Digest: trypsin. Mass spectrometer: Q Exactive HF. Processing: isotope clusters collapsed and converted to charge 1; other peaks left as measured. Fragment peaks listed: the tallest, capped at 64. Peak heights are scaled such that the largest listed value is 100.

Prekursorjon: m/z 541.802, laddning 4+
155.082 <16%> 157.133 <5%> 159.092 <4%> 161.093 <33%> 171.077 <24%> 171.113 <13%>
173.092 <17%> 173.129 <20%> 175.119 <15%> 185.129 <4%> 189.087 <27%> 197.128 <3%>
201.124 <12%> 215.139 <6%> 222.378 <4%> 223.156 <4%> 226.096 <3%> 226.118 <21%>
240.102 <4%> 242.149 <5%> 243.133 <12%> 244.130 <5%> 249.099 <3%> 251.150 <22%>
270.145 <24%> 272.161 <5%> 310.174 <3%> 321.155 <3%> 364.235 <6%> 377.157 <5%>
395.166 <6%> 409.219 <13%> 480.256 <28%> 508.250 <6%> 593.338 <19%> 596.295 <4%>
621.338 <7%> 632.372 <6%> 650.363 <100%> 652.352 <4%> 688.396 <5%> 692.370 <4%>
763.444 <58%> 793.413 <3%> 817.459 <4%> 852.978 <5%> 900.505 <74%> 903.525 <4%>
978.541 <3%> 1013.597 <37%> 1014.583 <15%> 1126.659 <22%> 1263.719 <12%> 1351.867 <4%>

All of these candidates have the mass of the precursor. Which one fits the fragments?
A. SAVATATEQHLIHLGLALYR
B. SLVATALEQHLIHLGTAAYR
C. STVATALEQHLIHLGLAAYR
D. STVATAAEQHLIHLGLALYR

Option C. Matched b and y fragment ions: 1 for A, 4 for B, 14 for C and 4 for D.

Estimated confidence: very high, 99%
Fragment annotation: 155.082 [internal AT-H2O], 157.133 [internal AL-CO], 161.093 [a2], 171.077 [b2-H2O], 171.113 [internal VA], 173.092 [internal AT], 173.129 [internal TV-CO], 175.119 [y1], 185.129 [internal AL], 189.087 [b2], 201.124 [internal TV], 215.139 [internal LE-CO], 223.156 [internal HL-CO], 226.118 [internal ATA-H2O], 242.149 [internal GLA], 243.133 [internal LE], 244.130 [internal ATA], 251.150 [internal HL], 270.145 [b3-H2O], 272.161 [internal TVA], 321.155 [y2-NH3], 364.235 [internal HLI], 377.157 [internal EQH-H2O], 395.166 [internal EQH], 409.219 [y3], 480.256 [y4], 508.250 [internal LEQH], 593.338 [y5], 632.372 [y11++], 650.363 [y6], 692.370 [b13-H2O++], 763.444 [y7], 817.459 [y14++], 852.978 [y15++], 900.505 [y8], 1013.597 [y9], 1126.659 [y10], 1263.719 [y11]